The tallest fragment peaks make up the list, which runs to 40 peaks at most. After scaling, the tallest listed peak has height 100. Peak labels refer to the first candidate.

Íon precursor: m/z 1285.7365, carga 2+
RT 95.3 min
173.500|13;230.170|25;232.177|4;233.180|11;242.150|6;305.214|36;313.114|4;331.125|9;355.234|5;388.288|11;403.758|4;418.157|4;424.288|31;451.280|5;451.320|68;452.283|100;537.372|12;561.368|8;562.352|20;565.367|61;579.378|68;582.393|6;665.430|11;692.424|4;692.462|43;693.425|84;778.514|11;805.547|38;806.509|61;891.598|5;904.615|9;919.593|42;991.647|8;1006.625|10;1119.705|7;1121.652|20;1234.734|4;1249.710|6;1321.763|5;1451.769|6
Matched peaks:
* 451.320 = y1 +K(+304.21)
* 579.378 = y2 +Q
* 692.462 = y3 +I
* 805.547 = y4 +L
* 904.615 = y5 +V
* 991.647 = y6 +S
* 1119.705 = y7 +Q
* 1234.734 = y8 +D
* 1321.763 = y9 +S
* 452.283 = b1 +(+304.21)-F
* 565.367 = b2 +I
* 693.425 = b3 +Q
* 806.509 = b4 +L
* 919.593 = b5 +L
* 1006.625 = b6 +S
* 1121.652 = b7 +D
* 1249.710 = b8 +Q
* 1451.769 = b10 +SD
* 561.368 = y2-H2O
* 562.352 = y2-NH3
* 424.288 = a1
* 537.372 = a2
* 665.430 = a3
* 778.514 = a4
* 891.598 = a5
* 242.150 = int. IQ
* 313.114 = int. SDQ-H2O
* 331.125 = int. SDQ
* 355.234 = int. IQL
* 418.157 = int. SDQS
* 305.214 = whole tag
Proposed peptide: (+304.21)-FIQLLSDQSDQSVLIQK(+304.21) (firm)
PTMs: a TMTpro tag on the N-terminus and a TMTpro tag on K17
Calculated monoisotopic mass: 2569.4612 Da
Intensity explained: 90%
Backbone bonds with an ion: 16 of 16
Residues the ladder does not order: none

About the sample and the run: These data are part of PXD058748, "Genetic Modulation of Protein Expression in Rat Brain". The sample was obtained from Rattus norvegicus. Recorded for this sample: material: whole brain. Protease for the digest: trypsin. Which instrument and fragmentation? Orbitrap Fusion and HCD.